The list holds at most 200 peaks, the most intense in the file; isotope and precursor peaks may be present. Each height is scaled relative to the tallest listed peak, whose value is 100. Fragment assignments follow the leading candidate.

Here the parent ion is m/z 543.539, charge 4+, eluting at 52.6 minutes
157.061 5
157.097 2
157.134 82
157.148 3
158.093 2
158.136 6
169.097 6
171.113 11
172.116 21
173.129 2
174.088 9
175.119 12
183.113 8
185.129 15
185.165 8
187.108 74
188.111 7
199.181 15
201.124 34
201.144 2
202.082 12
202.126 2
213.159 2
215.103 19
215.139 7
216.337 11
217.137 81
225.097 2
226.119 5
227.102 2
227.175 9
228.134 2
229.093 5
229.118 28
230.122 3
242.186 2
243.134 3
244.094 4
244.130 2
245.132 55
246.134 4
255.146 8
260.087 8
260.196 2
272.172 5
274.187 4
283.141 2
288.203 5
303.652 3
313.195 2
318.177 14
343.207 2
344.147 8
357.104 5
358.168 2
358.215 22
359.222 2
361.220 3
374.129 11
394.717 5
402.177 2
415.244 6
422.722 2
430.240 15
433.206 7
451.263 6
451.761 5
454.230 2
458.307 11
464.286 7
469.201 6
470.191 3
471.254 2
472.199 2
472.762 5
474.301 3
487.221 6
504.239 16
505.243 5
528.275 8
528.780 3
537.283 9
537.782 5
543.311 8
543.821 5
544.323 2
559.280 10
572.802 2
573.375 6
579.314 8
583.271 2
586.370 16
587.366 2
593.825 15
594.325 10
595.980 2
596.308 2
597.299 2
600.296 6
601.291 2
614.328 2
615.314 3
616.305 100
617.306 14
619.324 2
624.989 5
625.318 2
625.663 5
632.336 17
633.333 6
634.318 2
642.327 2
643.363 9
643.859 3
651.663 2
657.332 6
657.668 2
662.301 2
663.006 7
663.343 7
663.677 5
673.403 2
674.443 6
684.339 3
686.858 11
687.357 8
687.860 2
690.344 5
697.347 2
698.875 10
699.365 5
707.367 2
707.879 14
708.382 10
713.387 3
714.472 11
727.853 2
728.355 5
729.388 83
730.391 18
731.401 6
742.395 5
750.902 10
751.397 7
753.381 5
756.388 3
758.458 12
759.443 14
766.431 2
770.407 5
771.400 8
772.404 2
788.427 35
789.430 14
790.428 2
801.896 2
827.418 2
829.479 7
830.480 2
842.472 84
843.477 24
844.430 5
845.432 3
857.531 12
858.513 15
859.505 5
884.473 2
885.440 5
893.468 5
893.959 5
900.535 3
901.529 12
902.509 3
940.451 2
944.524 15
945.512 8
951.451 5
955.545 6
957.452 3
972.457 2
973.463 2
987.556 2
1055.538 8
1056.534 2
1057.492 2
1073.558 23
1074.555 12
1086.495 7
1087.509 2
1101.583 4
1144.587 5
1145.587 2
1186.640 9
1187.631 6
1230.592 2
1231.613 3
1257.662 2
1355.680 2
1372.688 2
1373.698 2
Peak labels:
y3: 318.177
y4: 433.206
y5: 504.239
y6: 632.336
y8: 788.427
y8++: 394.717
y9++: 451.263
y11: 1144.587
y11++: 572.802
y12: 1257.662
y13: 1372.688
y13++: 686.858
y14++: 750.902
y17++: 893.468
y17+++: 595.980
y18+++: 624.989
y19+++: 663.006
b2: 185.129
b15++: 770.407
y2-NH3: 244.130
y5-NH3: 487.221
y6-H2O: 614.328
y6-NH3: 615.314
y7-H2O: 713.387
y8-NH3: 771.400
y9-NH3: 884.473
y13-NH3: 1355.680
y14-NH3++: 742.395
a2: 157.134
a2 iso1: 158.136
y9++ iso1: 451.761
y5 iso1: 505.243
y18+++ iso1: 625.318
y6 iso1: 633.333
y19+++ iso1: 663.343
y19+++ iso2: 663.677
y13++ iso1: 687.357
y13++ iso2: 687.860
y14++ iso1: 751.397
y8-NH3 iso1: 772.404
y8 iso1: 789.430
y8 iso2: 790.428
y11 iso1: 1145.587
y13 iso1: 1373.698
Putative peptide: AINSGDIKDLNELGVKADGNK (confident)
Chemical formula: C91H155N27O34
Calculated monoisotopic mass: 2170.1230 Da
Bond coverage: 13 of 20
From protein: Peptide ABC transporter substrate-binding protein (IGS65_006550, A0AAX1K1D8)
Taxon: Streptococcus mutans
Precursor neutral mass: 2170.127 Da
Apparently also in the isolation window: MIILGESAPR [z=2] - y1 175.119, b2 245.132, y2 272.172, y3 343.207, b3 358.215, y4 430.240, y5 559.280, y6 616.305, y7 729.388, y8 842.472

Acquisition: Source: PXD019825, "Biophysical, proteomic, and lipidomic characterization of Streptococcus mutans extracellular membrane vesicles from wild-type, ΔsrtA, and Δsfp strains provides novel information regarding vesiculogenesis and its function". Sample: Streptococcus mutans serotype C. Recorded for this sample: material: cytoplasmic membrane; medium: Terleckyj defined medium; genotype: srtA deletion. The sample was digested using trypsin. The instrument was Q Exactive HF.